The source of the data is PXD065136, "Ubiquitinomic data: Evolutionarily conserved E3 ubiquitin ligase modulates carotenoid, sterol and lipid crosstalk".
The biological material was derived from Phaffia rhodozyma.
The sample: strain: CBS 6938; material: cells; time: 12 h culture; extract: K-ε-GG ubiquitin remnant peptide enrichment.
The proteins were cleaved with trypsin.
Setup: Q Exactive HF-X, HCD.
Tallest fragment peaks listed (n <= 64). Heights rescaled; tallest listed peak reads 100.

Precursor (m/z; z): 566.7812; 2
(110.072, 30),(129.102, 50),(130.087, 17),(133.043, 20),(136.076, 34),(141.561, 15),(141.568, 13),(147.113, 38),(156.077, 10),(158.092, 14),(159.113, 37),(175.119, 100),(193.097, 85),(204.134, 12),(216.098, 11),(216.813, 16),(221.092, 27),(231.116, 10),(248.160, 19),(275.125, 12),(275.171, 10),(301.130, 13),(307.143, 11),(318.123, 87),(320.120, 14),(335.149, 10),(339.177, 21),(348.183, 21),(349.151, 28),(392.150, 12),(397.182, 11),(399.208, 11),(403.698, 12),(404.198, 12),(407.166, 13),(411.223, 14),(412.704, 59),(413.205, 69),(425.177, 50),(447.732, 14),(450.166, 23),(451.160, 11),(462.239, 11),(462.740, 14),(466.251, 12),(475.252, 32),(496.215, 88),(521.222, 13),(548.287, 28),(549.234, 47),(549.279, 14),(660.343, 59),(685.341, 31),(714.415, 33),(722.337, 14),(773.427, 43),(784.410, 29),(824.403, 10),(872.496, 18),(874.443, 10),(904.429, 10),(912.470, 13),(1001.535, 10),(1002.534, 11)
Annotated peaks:
| m/z | ion |
|---|---|
| 193.10 | a(2) |
| 129.10 | y(1)-H2O |
| 147.11 | y(1) |
| 136.08 | imm Y |
| 685.34 | y(5) |
| 110.07 | imm H |
| 784.41 | y(6) |
| 548.29 | y(4) |
| 349.15 | b(3) |
| 221.09 | b(2) |
| 248.16 | y(2) |
| 130.09 | y(1)-NH3 |
| 722.34 | b(6) |
| 447.73 | y(7)-H2O++ |
| 411.22 | y(3) |
| 912.47 | y(7) |
Assignment: GYQVHHYTK
Certainty: firm, 99%
Molecular formula: C52H73N15O14
Error: +1.5 ppm
Explained intensity: 29%
Bonds covered: 7 of 8
Protein match: phosphoglycerate dehydrogenase (A0A0F7SJS4)
Position in protein: 120-128
Organism: Phaffia rhodozyma
Observed mass: 1131.548 Da
Peptide ends: one end was not made by the enzyme
Order taken from the database: G1-Y2